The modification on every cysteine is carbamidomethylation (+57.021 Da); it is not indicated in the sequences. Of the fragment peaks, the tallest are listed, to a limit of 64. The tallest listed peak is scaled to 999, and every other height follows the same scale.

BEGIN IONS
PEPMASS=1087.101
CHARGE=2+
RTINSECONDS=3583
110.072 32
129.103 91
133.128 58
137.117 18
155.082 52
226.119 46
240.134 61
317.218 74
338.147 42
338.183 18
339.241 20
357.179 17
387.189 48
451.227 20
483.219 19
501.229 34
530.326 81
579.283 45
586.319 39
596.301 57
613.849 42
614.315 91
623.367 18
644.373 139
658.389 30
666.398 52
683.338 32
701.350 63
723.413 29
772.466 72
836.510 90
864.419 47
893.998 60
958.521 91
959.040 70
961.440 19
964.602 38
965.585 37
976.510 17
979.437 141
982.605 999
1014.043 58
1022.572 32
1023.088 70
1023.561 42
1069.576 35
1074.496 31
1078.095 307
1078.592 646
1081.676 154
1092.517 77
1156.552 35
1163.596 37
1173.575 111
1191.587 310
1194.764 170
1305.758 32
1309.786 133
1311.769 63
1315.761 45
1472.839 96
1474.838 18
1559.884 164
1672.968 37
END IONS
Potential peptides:
1. EKENLSYDLVPLKNGGVGIK	secure
Theoretical neutral mass: 2172.1790 Da
Protein's organism: Homo sapiens
Order not shown by the fragments: P11-L12, G15-V17, G18-I19
Fragment ions: 129.103 is y1-H2O; 240.134 is b2-H2O; 317.218 is y3; 339.241 is internal-PLK; 357.179 is internal-ENL; 387.189 is b3; 483.219 is b4-H2O; 501.229 is b4; 530.326 is y6; 586.319 is a5; 596.301 is b10^2; 614.315 is b5; 644.373 is y7; 683.338 is b6-H2O; 701.350 is b6; 772.466 is y8; 864.419 is b7; 893.998 is y17^2; 958.521 is y18^2; 961.440 is b8-H2O; 965.585 is y10-NH3; 979.437 is b8; 982.605 is y10; 1014.043 is b19^2; 1022.572 is y19^2; 1074.496 is b9-H2O; 1078.095 is prec-H2O^2; 1078.592 is prec-NH3^2; 1081.676 is y11; 1092.517 is b9; 1163.596 is a10; 1173.575 is b10-H2O; 1191.587 is b10; 1194.764 is y12; 1309.786 is y13; 1472.839 is y14; 1559.884 is y15; 1672.968 is y16

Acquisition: The origin of the sample is Homo sapiens. Conditions of this sample: extract: whole proteome; method: triplex SILAC (light/medium/heavy), basic reversed-phase fractionation, Q Exactive; silac mix: light DMSO, medium lenalidomide 1 uM, heavy lenalidomide 10 uM; fraction: 10. The protease used was trypsin. How were the ions fragmented? By HCD.